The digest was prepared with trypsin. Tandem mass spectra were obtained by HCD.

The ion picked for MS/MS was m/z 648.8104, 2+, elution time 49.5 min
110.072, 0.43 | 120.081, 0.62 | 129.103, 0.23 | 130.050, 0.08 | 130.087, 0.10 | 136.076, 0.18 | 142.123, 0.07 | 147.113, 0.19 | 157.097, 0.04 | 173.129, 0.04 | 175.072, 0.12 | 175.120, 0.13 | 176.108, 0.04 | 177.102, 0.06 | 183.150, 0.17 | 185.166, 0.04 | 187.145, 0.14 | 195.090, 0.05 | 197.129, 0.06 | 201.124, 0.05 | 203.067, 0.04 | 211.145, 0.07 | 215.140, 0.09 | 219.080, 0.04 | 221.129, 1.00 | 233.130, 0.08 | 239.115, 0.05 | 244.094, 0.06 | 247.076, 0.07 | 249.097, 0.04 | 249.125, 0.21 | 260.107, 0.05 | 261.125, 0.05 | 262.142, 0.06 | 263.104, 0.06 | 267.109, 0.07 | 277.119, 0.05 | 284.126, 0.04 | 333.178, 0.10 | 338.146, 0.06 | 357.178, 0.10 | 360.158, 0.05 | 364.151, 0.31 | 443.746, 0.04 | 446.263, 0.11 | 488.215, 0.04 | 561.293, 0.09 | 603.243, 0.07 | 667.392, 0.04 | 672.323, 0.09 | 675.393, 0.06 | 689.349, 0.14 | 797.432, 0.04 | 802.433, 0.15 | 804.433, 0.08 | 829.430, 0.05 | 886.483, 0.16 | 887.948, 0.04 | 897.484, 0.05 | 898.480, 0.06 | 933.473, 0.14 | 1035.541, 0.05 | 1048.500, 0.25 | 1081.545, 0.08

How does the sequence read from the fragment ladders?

For precursor m/z 648.8104 and charge 2+: neutral mass 1295.606 Da.

We read the y series from the C-terminus, starting from water plus a proton (19.018):
y1 147.113: +128.095 = K
y2 262.142: +115.029 = D
y3 333.178: +71.036 = A
y4 446.263: +113.085 = L/I
y5 561.293: +115.030 = D
y6 689.349: +128.056 = Q
y7 802.433: +113.084 = L/I
y8 933.473: +131.040 = M
y9 1048.500: +115.027 = D
The gap from the last y ion to the whole peptide (MH+) is 248.11, which corresponds to possibly F + T

From a start of one proton (1.007), the b ions read from the N-terminal end:
b2 249.125: +248.118 = possibly F + T
b3 364.151: +115.026 = D

These steps get as far as [248.118 Da]DMLQDLADK, leaving the gaps open. Any L could be I.

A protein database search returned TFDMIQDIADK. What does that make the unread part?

TF accounts for the 248.118 gap (calc. 248.116).
Peptide mass: 1295.607 Da (calculated).

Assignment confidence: 0.99
Fragment assignments:
y1	147.113
y2	262.142
y3	333.178
y4	446.263
y5	561.293
y6	689.349
y7	802.433
y8	933.473
y9	1048.500
b2	249.125
b3	364.151
y1-H2O	129.103
y1-NH3	130.087
y6-NH3	672.323
a2	221.129
internal-DM-CO	219.080
internal-QD	244.094
internal-DM	247.076
internal-FD	263.104
internal-IQD	357.178
internal-DMI	360.158
internal-DMIQ	488.215
Imm-F	120.081